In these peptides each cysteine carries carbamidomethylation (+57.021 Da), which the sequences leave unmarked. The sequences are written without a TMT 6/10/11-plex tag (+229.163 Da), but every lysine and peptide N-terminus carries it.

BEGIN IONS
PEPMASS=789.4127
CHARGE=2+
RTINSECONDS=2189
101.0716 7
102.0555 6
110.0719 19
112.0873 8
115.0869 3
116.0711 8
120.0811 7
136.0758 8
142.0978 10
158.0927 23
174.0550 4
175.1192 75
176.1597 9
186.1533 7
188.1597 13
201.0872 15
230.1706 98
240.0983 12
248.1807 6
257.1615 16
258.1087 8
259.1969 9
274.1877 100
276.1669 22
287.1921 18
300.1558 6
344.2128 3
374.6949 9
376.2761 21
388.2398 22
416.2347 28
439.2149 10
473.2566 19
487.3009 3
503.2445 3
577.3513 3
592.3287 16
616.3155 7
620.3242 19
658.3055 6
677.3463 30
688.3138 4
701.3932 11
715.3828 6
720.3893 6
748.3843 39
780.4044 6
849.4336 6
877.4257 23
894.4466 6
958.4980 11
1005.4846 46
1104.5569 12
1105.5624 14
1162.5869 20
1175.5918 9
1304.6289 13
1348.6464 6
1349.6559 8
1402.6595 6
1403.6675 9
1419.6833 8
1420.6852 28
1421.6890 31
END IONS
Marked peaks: y2 at 274.1877 | intact tag at 230.1706 | y1 at 175.1192 | b8 at 1005.4846 | b6 at 748.3843 | b5 at 677.3463 | b2 at 416.2347 | b7 at 877.4257 | y1-NH3 at 158.0927 | a2 at 388.2398 | y11 at 1162.5869 | b3 at 473.2566 | b4 at 620.3242 | b1 at 287.1921 | y2-NH3 at 257.1615 | a4 at 592.3287 | int(AE) at 201.0872 | y10 at 1105.5624 | b11 at 1304.6289 | int(EQ-H2O) at 240.0983 | b9 at 1104.5569 | y6 at 701.3932 | y9 at 958.4980 | b10 at 1175.5918 | a1 at 259.1969 | int(EQ) at 258.1087 | imm R-NH3 at 112.0873 | imm F at 120.0811 | imm Q at 101.0716 | a6 at 720.3893 | imm E at 102.0555 | prec-H2O 2+ at 780.4044 | int(VAE) at 300.1558 | a7 at 849.4336
Possible sequences: {"GEGFGAEQVAEVR": "99%"}
Formula: C65[13C]4H109N18[15N]O23
Monoisotopic mass: 1576.8048 Da
Explained intensity: 72%
Bonds covered: 12 of 12
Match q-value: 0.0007
Organism: Mus musculus
Neutral mass: 1576.811 Da
Residues whose order the peaks leave open: none

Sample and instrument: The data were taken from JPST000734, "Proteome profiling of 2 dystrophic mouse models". The biological material was derived from Mus musculus. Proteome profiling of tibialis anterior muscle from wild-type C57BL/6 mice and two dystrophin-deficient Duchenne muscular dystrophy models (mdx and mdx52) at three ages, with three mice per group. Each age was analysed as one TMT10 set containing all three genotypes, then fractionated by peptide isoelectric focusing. Recorded for this sample: strain: C57BL/6 background; material: tibialis anterior muscle; health: mixed: healthy and Duchenne muscular dystrophy models; multiplexed genotypes: wild type, mdx, mdx52 (3 mice each); fraction: IEF fraction 29. Cleavage enzyme: trypsin. MS/MS on Q Exactive, fragmentation by HCD.